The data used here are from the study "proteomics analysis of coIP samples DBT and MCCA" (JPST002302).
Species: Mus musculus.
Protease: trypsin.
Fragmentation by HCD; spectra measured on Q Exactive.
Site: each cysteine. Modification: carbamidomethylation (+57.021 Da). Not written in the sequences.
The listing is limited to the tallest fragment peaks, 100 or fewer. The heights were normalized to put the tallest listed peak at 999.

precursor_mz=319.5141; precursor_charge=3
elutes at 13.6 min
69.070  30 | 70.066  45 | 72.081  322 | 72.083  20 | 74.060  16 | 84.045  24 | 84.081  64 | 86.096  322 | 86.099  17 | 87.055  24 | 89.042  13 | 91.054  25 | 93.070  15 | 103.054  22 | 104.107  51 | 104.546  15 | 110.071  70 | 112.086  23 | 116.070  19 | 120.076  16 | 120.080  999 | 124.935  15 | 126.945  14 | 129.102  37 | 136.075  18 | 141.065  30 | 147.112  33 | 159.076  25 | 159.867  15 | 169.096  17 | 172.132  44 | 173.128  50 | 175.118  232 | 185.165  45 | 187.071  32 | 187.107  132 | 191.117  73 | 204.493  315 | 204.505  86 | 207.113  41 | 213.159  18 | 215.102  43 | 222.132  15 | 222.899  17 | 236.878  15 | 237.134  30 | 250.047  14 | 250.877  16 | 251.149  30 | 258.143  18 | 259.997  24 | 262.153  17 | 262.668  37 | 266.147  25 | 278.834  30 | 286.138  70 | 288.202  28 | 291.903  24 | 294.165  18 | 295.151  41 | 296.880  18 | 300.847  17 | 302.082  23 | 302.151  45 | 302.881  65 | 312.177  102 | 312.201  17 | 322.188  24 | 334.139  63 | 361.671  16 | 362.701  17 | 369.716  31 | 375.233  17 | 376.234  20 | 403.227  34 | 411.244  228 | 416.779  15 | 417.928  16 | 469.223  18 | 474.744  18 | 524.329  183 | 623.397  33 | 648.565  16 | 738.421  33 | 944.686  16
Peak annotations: y1 175.118 | y2 312.177 | y3 411.244 | y4 524.329 | y4^2 262.668 | y5 623.397 | y5^2 312.201 | y6 738.421 | y6^2 369.716 | b3 334.139 | y2-H2O 294.165 | y2-NH3 295.151 | a2 191.117 | AD-CO internal 159.076 | VI-CO internal 185.165 | AD internal 187.071 | DV-CO internal 187.107 | VI internal 213.159 | DV internal 215.102 | VH internal 237.134 | ADV internal 286.138 | immonium V 72.081 | immonium L/I 86.096 | immonium H 110.071 | immonium R-NH3 112.086 | immonium F 120.080
First choice: FADVIVHR [confident]
Modifications: none
Elemental formula: C44H69N13O11
Error: -3.6 ppm
Share of listed intensity explained: 64%
Bonds covered: 6 of 7
Species: Mus musculus
Precursor neutral mass: 955.520 Da